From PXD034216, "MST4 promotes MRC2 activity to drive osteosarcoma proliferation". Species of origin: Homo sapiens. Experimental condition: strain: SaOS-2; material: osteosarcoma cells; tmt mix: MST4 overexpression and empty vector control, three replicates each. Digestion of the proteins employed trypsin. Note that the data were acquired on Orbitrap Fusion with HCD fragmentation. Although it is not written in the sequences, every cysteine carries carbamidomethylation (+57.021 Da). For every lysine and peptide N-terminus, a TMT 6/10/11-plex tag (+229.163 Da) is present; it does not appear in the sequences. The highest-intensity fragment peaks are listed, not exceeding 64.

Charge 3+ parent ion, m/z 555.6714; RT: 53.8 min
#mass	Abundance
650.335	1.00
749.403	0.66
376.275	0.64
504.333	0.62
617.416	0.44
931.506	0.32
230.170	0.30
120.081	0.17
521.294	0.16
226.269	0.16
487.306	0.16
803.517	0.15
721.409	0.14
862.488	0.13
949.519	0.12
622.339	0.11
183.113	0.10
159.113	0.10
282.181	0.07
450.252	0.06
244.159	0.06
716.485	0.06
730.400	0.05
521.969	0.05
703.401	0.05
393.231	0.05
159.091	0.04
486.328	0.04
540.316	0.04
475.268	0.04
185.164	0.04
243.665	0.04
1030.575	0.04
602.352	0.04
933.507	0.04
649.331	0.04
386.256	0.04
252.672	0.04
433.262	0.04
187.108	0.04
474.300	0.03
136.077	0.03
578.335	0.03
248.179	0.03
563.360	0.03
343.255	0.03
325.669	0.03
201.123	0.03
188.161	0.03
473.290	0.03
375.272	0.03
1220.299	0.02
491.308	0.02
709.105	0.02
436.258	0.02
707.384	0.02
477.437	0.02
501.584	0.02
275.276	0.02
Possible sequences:
1) YGAEVISVLQK - almost certain, 99%
PTMs: only the fixed ones
Elemental formula: C71[13C]8H131N15[15N]2O21
Monoisotopic mass: 1663.9915 Da
Precursor mass error: +0.6 ppm
Explained intensity: 79%
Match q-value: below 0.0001
Explained peaks: y1 at 376.275, y2 at 504.333, y2 2+ at 252.672, y3 at 617.416, y4 at 716.485, y5 at 803.517, b1 at 393.231, b2 at 450.252, b3 at 521.294, b4 at 650.335, b5 at 749.403, b6 at 862.488, b7 at 949.519, y2-NH3 at 487.306, y2-NH3 2+ at 244.159, b7-H2O at 931.506, b8-H2O at 1030.575, a4 at 622.339, a5 at 721.409, int(SV-CO) at 159.113, int(IS-H2O) at 183.113, int(SV) at 187.108, int(IS) at 201.123, imm(Y) at 136.077, whole tag at 230.170